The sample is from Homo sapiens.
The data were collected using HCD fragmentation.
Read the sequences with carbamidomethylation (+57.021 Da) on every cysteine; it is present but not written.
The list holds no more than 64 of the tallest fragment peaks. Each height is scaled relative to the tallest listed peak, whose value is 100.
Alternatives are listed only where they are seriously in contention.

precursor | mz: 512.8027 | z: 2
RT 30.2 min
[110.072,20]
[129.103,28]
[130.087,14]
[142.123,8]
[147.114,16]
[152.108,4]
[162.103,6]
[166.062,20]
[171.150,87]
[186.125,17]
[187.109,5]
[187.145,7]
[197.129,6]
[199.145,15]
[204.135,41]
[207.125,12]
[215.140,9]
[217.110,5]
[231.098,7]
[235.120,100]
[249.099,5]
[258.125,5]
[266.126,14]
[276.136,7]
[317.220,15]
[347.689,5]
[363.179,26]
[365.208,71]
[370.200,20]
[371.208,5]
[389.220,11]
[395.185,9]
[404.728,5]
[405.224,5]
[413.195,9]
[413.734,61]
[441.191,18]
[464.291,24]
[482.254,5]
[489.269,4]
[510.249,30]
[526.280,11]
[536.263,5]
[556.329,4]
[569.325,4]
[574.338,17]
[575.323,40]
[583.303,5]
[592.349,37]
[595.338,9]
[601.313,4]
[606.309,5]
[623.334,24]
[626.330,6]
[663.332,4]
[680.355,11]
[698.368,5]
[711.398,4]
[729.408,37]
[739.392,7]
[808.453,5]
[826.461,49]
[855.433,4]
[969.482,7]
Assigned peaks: 147.114 y1 +K | 204.135 y2 +G | 317.220 y3 +I | 464.291 y4 +F | 592.349 y5 +Q | 729.408 y6 +H | 365.208 y6(2+) | 826.461 y7 +P | 413.734 y7(2+) | 199.145 b2 +VV | 129.103 y1-H2O | 130.087 y1-NH3 | 186.125 y2-H2O | 187.109 y2-NH3 | 575.323 y5-NH3 | 405.224 y7-NH3(2+) | 171.150 a2 | 197.129 int VP | 207.125 int PH-CO | 235.120 int PH | 266.126 int HQ | 276.136 int QF | 363.179 int PHQ | 389.220 int QFI | 413.195 int HQF | 510.249 int PHQF | 526.280 int HQFI | 623.334 int PHQFI | 680.355 int PHQFIG | 110.072 imm(H)
First choice: VVPHQFIGK (0.99)
Mods: none; Monoisotopic mass: 1023.5866 Da; Error: +4.2 ppm; Matched intensity: 78%; Protein match: Glycerol-3-phosphate dehydrogenase [NAD(+)], cytoplasmic (GPD1, P21695); Organism: Homo sapiens; Measured neutral mass: 1023.591 Da; Order not fixed by the main ion series: none